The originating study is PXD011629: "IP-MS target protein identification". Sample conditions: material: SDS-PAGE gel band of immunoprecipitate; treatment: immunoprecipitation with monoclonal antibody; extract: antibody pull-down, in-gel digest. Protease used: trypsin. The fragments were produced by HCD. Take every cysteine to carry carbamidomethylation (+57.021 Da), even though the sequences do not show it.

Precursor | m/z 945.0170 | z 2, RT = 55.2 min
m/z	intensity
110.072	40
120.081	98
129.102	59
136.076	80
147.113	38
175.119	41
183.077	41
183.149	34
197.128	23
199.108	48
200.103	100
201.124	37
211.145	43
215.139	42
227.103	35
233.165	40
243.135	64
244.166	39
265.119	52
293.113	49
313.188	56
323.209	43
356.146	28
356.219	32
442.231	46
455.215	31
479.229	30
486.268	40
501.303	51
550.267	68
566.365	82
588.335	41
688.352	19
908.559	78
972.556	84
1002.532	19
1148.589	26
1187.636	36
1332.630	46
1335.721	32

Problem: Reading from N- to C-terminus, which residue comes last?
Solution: Residue: lysine (K).

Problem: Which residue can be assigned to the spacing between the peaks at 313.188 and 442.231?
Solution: The distance between the peaks is 129.043, which fits the residue mass of glutamate (E), 129.043.

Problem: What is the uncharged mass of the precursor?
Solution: 1888.019 Da, obtained as 2 × (m/z − 1.00728).

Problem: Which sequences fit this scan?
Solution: AQLELFSQPLLVANAM[Oxidation]K (near certain)

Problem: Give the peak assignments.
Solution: imm(F) = 120.081, y1-H2O = 129.102, y1 = 147.113, b2-NH3 = 183.077, b2 = 200.103, b3 = 313.188, internal LEL = 356.219, b4 = 442.231, y4 = 479.229, y5-CH4SO = 486.268, y5 = 550.267, y9-CH4SO = 908.559, y9 = 972.556

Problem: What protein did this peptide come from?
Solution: Hyccin 2 (HYCC2, Q8IXS8, Homo sapiens), residues 267 to 283.

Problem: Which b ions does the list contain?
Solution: b2, b3 and b4.

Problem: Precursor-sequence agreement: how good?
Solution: We calculate m/z 945.0137, so the error is +3.5 ppm.